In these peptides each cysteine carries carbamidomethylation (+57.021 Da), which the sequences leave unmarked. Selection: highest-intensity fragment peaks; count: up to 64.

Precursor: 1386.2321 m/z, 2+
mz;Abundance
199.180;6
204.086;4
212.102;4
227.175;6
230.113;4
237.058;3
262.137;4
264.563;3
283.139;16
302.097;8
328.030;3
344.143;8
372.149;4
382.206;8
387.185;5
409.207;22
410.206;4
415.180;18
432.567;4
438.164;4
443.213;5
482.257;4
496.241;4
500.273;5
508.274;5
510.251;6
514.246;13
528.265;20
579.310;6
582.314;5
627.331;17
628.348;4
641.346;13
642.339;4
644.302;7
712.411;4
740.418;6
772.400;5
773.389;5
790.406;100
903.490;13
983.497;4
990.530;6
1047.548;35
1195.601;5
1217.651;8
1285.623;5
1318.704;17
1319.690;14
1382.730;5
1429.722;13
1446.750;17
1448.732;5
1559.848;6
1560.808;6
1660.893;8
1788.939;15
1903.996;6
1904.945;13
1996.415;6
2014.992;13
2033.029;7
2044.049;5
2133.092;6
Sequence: LIADDLVQDGATIQTGIGSLPNAVFDK
Confidence: 99%
Other candidates: -
Modifications: none
Elemental formula: C122H199N31O42
Calculated mass: 2770.4389 Da
Intensity explained: 75%
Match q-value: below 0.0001
Measured neutral mass: 2770.450 Da
Order not shown by the fragments: A3-D5, G10-A11, G16-I17, P21-N22, D26-K27
Fragment assignments: 262.137 [y2] | 409.207 [y3] | 508.274 [y4] | 579.310 [y5] | 790.406 [y7] | 903.490 [y8] | 990.530 [y9] | 1047.548 [y10] | 1217.651 [y12] | 1318.704 [y13] | 1446.750 [y14] | 1559.848 [y15] | 1660.893 [y16] | 1788.939 [y18] | 1903.996 [y19] | 227.175 [b2] | 528.265 [b5] | 641.346 [b6] | 740.418 [b7] | 983.497 [b9] | 772.400 [y7-H2O] | 773.389 [y7-NH3] | 1429.722 [y14-NH3] | 2014.992 [y20-NH3] | 510.251 [b5-H2O] | 1195.601 [b12-NH3] | 199.180 [a2] | 500.273 [a5] | 212.102 [internal PN] | 230.113 [internal QT] | 283.139 [internal PNA] | 302.097 [internal ADD] | 344.143 [internal DDL] | 372.149 [internal QDGA] | 382.206 [internal PNAV] | 415.180 [internal IADD] | 443.213 [internal DDLV] | 644.302 [internal PNAVFD]

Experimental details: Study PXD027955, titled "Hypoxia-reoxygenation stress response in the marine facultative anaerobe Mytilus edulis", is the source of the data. Organism: Mytilus edulis. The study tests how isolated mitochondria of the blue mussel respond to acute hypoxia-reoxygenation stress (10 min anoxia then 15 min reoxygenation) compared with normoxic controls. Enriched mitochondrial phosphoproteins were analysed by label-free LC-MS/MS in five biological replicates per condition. Sample details: material: digestive gland mitochondria; extract: phosphoprotein enrichment; treatment: hypoxia-reoxygenation (10 min anoxia, 15 min reoxygenation). Proteins were subjected to digestion with trypsin. The peptides were measured on Q Exactive.